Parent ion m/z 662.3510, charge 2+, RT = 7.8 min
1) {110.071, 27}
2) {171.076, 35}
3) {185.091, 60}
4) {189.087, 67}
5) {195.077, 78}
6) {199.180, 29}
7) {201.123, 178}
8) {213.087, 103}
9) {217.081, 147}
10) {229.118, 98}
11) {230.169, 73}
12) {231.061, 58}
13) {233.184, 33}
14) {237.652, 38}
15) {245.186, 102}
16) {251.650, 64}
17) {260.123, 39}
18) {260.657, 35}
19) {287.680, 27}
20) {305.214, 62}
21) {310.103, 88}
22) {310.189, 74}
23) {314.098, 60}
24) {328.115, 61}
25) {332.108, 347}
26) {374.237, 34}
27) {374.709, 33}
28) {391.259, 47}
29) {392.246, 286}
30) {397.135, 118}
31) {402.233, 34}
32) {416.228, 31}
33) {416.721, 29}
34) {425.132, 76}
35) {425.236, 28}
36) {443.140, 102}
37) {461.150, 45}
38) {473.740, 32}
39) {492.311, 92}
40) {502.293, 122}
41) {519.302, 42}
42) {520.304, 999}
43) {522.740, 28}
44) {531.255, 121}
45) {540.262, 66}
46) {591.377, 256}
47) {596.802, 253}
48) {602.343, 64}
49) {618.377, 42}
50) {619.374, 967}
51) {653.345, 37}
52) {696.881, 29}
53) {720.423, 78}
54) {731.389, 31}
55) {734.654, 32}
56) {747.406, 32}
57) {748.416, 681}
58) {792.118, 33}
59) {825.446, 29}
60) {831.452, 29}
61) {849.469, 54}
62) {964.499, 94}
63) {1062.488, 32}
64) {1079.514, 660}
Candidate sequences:
* [TMTpro]-SQVETDDLI (99%)
Modifications: a TMTpro tag on the N-terminus
Formula: C50[13C]7H95N11[15N]2O22
Error: -1.2 ppm
Matched intensity: 73%
Bonds covered: 7 of 8
From protein: Aquaporin-4 (AQP4, P55087)
Organism: Homo sapiens
Order not shown by the fragments: none
Peaks accounted for: 245.186 = y2; 392.246 = b1; 520.304 = b2; 619.374 = b3; 748.416 = b4; 849.469 = b5; 964.499 = b6; 1079.514 = b7; 502.293 = b2-H2O; 602.343 = b3-NH3; 731.389 = b4-NH3; 831.452 = b5-H2O; 1062.488 = b7-NH3; 492.311 = a2; 591.377 = a3; 720.423 = a4; 653.345 = prec-H2O++; 189.087 = int. TD-CO; 201.123 = int. VE-CO; 217.081 = int. TD; 229.118 = int. VE; 231.061 = int. DD; 314.098 = int. TDD-H2O; 332.108 = int. TDD; 461.150 = int. ETDD; 305.214 = whole tag

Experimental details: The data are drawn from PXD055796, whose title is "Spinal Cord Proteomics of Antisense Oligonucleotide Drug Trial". The sample is from Homo sapiens. Experimental condition: run type: fraction series; material: spinal cord tissue; extract: high-pH reversed-phase peptide fraction; fraction: 25. Digestion was done with trypsin. The instrument was Orbitrap Astral, and the fragmentation method was HCD.